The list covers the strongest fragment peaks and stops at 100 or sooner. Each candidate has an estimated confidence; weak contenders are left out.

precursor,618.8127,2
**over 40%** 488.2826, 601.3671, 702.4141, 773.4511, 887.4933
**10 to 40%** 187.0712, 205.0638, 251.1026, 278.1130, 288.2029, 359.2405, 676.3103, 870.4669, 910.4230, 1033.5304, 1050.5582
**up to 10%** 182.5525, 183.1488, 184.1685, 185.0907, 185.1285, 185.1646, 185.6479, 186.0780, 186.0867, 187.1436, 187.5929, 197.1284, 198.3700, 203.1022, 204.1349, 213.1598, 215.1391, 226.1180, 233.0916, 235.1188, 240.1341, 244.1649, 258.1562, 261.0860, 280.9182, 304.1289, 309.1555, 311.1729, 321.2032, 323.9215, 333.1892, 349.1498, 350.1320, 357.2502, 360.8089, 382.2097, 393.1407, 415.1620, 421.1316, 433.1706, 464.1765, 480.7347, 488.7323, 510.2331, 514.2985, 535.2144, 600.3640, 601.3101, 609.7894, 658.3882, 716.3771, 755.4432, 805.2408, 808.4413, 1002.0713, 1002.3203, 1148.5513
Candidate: ADYNATIEALR, 99%
PTMs: none
Chemical formula: C53H85N15O19
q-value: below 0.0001
Neutral mass: 1235.611 Da
Annotation:
- y2, 288.2029
- y3, 359.2405
- y4, 488.2826
- y5, 601.3671
- y6, 702.4141
- y7, 773.4511
- y8, 887.4933
- y9, 1050.5582
- b2, 187.0712
- b3, 350.1320
- b4, 464.1765
- b5, 535.2144
- y7-H2O, 755.4432
- y8-NH3, 870.4669
- y9-NH3, 1033.5304
- y10-NH3, 1148.5513
- internal AL, 185.1285
- internal NA, 186.0867
- internal TI-CO, 187.1436
- internal TI-H2O, 197.1284
- internal TI, 215.1391
- internal YN, 278.1130
- internal YNA, 349.1498
- internal DYN, 393.1407

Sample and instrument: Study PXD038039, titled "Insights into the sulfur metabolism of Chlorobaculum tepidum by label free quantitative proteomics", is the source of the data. The origin of the sample is Chlorobaculum tepidum TLS. Experimental condition: material: whole cell lysate; time: 40 hours post incubation. Cleaved with trypsin. Fragmentation method: HCD.